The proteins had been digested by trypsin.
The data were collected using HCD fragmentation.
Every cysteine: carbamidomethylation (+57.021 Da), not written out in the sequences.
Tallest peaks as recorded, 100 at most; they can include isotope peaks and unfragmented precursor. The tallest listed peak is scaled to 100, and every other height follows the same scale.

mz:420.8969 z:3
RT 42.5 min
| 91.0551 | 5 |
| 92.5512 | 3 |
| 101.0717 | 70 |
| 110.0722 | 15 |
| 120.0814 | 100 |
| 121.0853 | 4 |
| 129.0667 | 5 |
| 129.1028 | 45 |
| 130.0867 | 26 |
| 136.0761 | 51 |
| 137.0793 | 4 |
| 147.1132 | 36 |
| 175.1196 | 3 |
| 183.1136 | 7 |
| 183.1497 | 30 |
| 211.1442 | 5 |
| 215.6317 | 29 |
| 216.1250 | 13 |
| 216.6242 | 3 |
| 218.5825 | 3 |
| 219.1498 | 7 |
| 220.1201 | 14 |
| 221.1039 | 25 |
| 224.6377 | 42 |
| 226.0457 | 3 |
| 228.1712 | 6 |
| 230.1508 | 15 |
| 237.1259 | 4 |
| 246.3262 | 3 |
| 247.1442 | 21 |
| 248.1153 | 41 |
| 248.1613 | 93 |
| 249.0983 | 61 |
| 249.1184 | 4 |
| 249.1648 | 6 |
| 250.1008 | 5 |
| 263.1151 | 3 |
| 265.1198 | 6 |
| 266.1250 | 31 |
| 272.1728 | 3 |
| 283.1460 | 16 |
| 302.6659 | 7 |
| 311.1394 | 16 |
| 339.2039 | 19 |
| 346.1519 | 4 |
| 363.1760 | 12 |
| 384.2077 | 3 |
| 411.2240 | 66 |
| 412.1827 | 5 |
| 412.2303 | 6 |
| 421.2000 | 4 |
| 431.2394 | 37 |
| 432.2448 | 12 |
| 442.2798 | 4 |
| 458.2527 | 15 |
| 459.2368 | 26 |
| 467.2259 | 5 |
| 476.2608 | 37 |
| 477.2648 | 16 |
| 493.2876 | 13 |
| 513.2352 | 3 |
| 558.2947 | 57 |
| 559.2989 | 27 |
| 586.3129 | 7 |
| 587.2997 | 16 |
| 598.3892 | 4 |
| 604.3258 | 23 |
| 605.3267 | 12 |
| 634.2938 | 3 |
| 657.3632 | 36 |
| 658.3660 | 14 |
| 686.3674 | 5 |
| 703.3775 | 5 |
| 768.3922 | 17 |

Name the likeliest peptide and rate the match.
QHPIQVFYTK
Assignment confidence: 0.99

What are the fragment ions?
m/z 101.0717: a1
m/z 110.0722: imm. H
m/z 120.0814: imm. F
m/z 121.0853: imm. F 13C
m/z 129.1028: y1-H2O
m/z 130.0867: y1-NH3
m/z 136.0761: imm. Y
m/z 137.0793: imm. Y 13C
m/z 147.1132: y1
m/z 183.1497: internal-PI-CO
m/z 211.1442: internal-PI
m/z 219.1498: internal-VF-CO
m/z 230.1508: y2-H2O
m/z 237.1259: internal-YT-CO
m/z 247.1442: internal-VF
m/z 248.1153: b2-H2O
m/z 248.1613: y2
m/z 249.0983: b2-NH3
m/z 249.1184: b2-H2O 13C
m/z 249.1648: y2 13C
m/z 250.1008: b2-NH3 13C
m/z 265.1198: internal-YT
m/z 266.1250: b2
m/z 283.1460: internal-FY-CO
m/z 302.6659: b5 2+
m/z 311.1394: internal-FY
m/z 339.2039: internal-PIQ
m/z 346.1519: b3-NH3
m/z 363.1760: b3
m/z 384.2077: y6-H2O 2+
m/z 411.2240: y3
m/z 412.2303: y3 13C
m/z 458.2527: b4-H2O
m/z 459.2368: b4-NH3
m/z 476.2608: b4
m/z 477.2648: b4 13C
m/z 558.2947: y4
m/z 559.2989: y4 13C
m/z 586.3129: b5-H2O
m/z 587.2997: b5-NH3
m/z 604.3258: b5
m/z 605.3267: b5 13C
m/z 657.3632: y5
m/z 658.3660: y5 13C
m/z 686.3674: b6-NH3
m/z 768.3922: y6-NH3